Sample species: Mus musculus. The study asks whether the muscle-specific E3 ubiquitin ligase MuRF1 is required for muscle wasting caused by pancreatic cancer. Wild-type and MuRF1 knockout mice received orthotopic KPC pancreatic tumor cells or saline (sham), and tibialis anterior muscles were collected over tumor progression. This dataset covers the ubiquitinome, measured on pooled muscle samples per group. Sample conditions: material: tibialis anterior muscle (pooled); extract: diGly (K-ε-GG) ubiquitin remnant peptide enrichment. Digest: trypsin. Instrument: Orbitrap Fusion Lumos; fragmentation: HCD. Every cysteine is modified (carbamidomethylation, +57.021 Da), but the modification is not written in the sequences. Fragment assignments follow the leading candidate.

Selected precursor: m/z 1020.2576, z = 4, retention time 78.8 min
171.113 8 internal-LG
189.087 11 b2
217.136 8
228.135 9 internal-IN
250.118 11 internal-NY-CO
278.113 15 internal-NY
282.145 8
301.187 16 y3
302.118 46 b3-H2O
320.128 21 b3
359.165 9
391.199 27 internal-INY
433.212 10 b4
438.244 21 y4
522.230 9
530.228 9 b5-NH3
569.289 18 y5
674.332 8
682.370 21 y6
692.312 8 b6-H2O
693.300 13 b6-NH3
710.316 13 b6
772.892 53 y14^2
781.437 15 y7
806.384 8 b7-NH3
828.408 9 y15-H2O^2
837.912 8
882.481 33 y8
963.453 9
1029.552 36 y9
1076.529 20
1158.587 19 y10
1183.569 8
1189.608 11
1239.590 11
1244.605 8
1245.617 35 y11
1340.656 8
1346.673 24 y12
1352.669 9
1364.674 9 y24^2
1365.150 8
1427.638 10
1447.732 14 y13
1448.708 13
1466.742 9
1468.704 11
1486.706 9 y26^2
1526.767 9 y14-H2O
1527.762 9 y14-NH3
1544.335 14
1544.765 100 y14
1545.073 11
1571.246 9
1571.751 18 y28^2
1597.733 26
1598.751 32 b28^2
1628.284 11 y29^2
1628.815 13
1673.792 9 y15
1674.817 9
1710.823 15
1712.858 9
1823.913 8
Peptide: STMINYLLGLEDTR[Deamidated]YQLYTGAEPTTSEFTVLMHGPK (low); alternatively STMINYLLGLEDTRYQLYTGAEPTTSEFTVLMHGPK selected as M+1 (very low); alternatively STMINYLLGLEDTRYQ[Deamidated]LYTGAEPTTSEFTVLMHGPK (very low)